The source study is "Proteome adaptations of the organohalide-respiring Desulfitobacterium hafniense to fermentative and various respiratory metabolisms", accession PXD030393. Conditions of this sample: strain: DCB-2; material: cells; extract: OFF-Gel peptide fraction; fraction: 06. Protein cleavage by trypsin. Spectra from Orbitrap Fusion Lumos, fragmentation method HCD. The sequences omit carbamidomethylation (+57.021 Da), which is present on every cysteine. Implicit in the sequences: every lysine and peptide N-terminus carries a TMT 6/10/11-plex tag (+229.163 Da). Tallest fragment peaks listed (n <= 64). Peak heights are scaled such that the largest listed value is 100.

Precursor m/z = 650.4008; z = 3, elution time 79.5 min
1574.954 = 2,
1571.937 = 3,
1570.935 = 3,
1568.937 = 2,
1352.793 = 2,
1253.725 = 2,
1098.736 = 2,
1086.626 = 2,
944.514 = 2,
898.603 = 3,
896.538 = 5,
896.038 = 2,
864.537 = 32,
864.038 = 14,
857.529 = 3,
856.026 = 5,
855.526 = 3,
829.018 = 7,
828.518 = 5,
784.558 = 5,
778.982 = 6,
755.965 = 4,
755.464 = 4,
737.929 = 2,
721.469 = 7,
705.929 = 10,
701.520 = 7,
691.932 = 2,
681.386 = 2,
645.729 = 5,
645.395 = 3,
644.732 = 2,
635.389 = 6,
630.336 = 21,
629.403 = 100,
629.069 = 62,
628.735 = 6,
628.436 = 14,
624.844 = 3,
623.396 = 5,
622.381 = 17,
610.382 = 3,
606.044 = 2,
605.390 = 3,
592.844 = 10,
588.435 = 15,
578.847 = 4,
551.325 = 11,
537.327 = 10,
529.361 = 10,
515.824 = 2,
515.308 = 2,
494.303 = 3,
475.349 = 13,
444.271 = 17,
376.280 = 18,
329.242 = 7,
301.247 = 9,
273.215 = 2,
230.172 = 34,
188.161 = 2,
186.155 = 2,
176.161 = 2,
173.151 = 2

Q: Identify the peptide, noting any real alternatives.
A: VDADKNM(+15.99)ILVK [99%]

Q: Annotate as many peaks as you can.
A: 376.28 (y(1)), 475.35 (y(2)), 588.44 (y(3)), 701.52 (y(4)), 329.24 (b(1)), 444.27 (b(2)), 515.31 (b(3)), 630.34 (b(4)), 494.30 (b(5) 2+), 551.33 (b(6) 2+), 624.84 (b(7) 2+), 681.39 (b(8) 2+), 737.93 (b(9) 2+), 784.56 (y(5)-CH4SO), 898.60 (y(6)-CH4SO), 301.25 (a(1)), 629.07 (precursor-CH4SO 3+), 644.73 (precursor-NH3 3+), 230.17 (whole tag), 629.40 (precursor-CH4SO 3+ isotope)

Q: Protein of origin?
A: Large ribosomal subunit protein uL3 (rplC, Q250N2), residues 182 to 192.

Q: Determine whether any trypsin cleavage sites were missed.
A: The count is 1, after K5.

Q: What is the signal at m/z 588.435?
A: You are looking at y(3) at m/z 588.435, which corresponds to the last 3 residues (LVK), charge 1+.